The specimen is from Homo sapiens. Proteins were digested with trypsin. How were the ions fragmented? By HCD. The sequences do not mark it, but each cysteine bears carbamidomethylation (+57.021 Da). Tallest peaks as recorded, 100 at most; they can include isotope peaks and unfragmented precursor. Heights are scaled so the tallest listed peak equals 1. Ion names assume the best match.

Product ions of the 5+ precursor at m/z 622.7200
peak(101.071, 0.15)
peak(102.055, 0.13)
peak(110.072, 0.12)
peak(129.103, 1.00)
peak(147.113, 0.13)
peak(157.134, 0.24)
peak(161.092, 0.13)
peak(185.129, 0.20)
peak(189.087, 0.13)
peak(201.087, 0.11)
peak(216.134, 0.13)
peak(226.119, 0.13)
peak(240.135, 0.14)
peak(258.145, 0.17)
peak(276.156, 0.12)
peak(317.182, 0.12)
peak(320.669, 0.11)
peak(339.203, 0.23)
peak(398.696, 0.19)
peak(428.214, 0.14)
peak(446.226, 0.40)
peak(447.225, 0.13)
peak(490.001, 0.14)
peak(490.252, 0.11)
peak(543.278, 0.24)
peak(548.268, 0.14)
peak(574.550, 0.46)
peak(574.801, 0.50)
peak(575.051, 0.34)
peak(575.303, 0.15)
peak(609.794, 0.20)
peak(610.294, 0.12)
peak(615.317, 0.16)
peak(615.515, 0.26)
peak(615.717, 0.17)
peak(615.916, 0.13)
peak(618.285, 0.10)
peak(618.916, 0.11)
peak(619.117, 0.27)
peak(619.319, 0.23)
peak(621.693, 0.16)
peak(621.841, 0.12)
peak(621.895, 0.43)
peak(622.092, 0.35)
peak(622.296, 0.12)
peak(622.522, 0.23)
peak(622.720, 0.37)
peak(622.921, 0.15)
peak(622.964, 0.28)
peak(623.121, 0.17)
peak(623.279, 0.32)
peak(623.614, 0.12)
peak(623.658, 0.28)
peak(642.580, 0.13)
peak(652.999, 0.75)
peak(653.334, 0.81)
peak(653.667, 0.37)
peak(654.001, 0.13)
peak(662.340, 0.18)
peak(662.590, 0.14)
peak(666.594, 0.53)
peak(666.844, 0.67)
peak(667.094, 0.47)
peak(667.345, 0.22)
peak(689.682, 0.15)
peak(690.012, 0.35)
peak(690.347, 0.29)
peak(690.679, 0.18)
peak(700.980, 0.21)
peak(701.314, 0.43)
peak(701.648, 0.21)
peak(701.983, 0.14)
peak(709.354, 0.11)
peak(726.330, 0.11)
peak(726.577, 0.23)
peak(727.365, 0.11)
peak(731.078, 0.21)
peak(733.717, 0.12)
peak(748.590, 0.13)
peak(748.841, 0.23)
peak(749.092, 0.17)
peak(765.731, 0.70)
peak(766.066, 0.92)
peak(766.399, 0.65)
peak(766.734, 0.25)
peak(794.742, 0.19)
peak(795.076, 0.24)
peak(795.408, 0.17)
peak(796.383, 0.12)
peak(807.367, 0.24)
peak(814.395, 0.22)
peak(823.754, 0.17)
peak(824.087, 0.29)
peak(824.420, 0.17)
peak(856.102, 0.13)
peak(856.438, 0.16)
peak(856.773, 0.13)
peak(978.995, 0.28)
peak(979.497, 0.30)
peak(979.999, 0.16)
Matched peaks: 101.07 is Imm-Q | 102.06 is Imm-E | 129.10 is y(1)-H2O | 147.11 is y(1) | 161.09 is a(2) | 189.09 is b(2) | 258.15 is y(2)-H2O | 276.16 is y(2) | 317.18 is b(3) | 320.67 is b(6)²⁺ | 339.20 is internal PLQ | 398.70 is b(8)-H2O²⁺ | 428.21 is b(4)-H2O | 446.23 is b(4) | 447.23 is b(4)+i | 543.28 is b(5) | 609.79 is y(11)²⁺ | 610.29 is y(11)²⁺+i | 618.92 is p-H2O⁵⁺ | 619.12 is p-NH3⁵⁺ | 619.32 is p-NH3⁵⁺+i | 622.52 is p⁵⁺ | 622.72 is p⁵⁺+i | 622.92 is p⁵⁺+2i | 623.12 is p⁵⁺+3i | 653.00 is y(17)³⁺ | 653.33 is y(17)³⁺+i | 653.67 is y(17)³⁺+2i | 654.00 is y(17)³⁺+3i | 709.35 is b(7)-H2O | 727.37 is b(7) | 765.73 is y(20)³⁺ | 766.07 is y(20)³⁺+i | 766.40 is y(20)³⁺+2i | 766.73 is y(20)³⁺+3i | 794.74 is y(21)³⁺ | 795.08 is y(21)³⁺+i | 795.41 is y(21)³⁺+2i | 796.38 is b(8)-H2O | 807.37 is y(7) | 814.40 is b(8) | 823.75 is y(22)³⁺ | 824.09 is y(22)³⁺+i | 824.42 is y(22)³⁺+2i | 856.10 is y(23)³⁺ | 856.44 is y(23)³⁺+i | 856.77 is y(23)³⁺+2i | 979.00 is y(17)²⁺ | 979.50 is y(17)²⁺+i | 980.00 is y(17)²⁺+2i
Call: TSKEPPSSPLQPQKEQKPNTVGCGKEEK at M+1 [strong]
Calculated mass: 3107.5557 Da
Protein's organism: Homo sapiens
Precursor neutral mass: 3108.564 Da (M+1 peak)
Order not fixed by the main ion series: T1-S2, P9-Q11, P12-K17, P18-V21, G22-E26